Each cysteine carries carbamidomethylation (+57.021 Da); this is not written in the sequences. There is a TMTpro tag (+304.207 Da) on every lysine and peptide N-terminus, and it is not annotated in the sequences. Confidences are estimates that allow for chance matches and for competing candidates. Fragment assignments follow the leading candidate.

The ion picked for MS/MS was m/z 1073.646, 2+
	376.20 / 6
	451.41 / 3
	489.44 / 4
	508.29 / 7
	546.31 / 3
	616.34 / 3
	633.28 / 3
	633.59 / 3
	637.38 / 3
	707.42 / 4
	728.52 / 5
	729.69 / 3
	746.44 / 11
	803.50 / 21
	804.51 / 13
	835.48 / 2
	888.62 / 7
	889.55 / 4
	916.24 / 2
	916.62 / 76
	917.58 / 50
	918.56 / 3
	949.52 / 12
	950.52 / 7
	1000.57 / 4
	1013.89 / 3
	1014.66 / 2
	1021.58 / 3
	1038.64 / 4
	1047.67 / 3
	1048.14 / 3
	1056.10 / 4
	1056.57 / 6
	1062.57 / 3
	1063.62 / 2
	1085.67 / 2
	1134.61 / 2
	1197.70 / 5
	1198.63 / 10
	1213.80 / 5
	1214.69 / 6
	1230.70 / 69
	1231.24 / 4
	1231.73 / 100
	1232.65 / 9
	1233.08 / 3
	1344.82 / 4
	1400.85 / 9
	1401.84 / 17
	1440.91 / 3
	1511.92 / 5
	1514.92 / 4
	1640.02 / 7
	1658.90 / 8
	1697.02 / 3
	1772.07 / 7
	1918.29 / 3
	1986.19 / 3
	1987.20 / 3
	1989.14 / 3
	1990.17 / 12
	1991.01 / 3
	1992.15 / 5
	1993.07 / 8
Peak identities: 451.41 y1, 508.29 y2, 707.42 y4, 835.48 y5, 949.52 y6, 1062.57 y7, 1230.70 y9, 1400.85 y11, 376.20 b1, 489.44 b2, 546.31 b3, 633.28 b4, 746.44 b5, 803.50 b6, 916.62 b7, 1197.70 b10, 1640.02 y14-H2O, 728.52 b5-H2O, 888.62 a7, 1056.57 a9, 729.69 b5-H2O M+1, 804.51 b6 M+1, 917.58 b7 M+1, 950.52 y6 M+1, 1063.62 y7 M+1
Possible identities:
1. ALGSLGIPAINQAQGK 0.99
Mods: only the fixed ones
Monoisotopic mass: 2145.2767 Da
Explained intensity: 55%
Species: Streptomyces formicae

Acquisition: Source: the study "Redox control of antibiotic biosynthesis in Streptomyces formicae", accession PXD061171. The specimen is from Streptomyces formicae. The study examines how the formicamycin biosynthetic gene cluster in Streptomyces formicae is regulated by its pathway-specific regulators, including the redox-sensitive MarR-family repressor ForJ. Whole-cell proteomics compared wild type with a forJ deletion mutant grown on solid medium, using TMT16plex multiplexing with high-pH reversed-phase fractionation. Sample details: material: whole-cell biomass; medium: SFM agar; time: 5 days growth. Peptides were produced with trypsin as the protease. Mass spectrometer: Orbitrap Eclipse. Fragmentation method: CID. Low-resolution MS/MS; allow 0.5 m/z on fragment masses.